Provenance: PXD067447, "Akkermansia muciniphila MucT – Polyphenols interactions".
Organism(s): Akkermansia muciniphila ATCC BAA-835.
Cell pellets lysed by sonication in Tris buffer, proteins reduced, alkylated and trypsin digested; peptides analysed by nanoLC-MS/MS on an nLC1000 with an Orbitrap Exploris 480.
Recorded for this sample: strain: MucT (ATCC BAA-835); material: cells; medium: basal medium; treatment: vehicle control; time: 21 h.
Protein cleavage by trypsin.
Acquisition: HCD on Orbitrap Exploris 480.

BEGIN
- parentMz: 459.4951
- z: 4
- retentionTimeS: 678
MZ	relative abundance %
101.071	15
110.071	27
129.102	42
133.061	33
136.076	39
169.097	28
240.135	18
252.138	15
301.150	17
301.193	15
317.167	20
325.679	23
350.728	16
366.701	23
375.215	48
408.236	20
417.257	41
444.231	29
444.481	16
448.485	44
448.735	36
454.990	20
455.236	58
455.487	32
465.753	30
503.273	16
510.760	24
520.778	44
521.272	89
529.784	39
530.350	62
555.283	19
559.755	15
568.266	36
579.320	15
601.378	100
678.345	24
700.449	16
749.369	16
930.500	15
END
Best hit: KKEEYVQDDVALNRK
ID confidence: 0.90
Lower-ranked matches: n/a
Modifications: none | Formula: C79H131N23O27 | Cleavages seen: 8 of 14 | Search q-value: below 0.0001 | Protein's organism: Akkermansia muciniphila
Peak assignments:
- immonium Q, 101.07
- b2(2+), 129.10
- immonium Y, 136.08
- y5(2+), 301.19
- y6(2+), 350.73
- y7(2+), 408.24
- y3, 417.26
- b7-H2O(2+), 444.23
- parent-H2O(4+), 454.99
- parent-NH3(4+), 455.24
- parent-NH3(4+) iso1, 455.49
- y8(2+), 465.75
- b8(2+), 510.76
- y9-H2O(2+), 520.78
- y9-NH3(2+), 521.27
- y9(2+), 529.78
- b9-NH3(2+), 559.76
- b9(2+), 568.27
- y10(2+), 579.32
- y5, 601.38
- b5, 678.35
- y6, 700.45
- y8, 930.50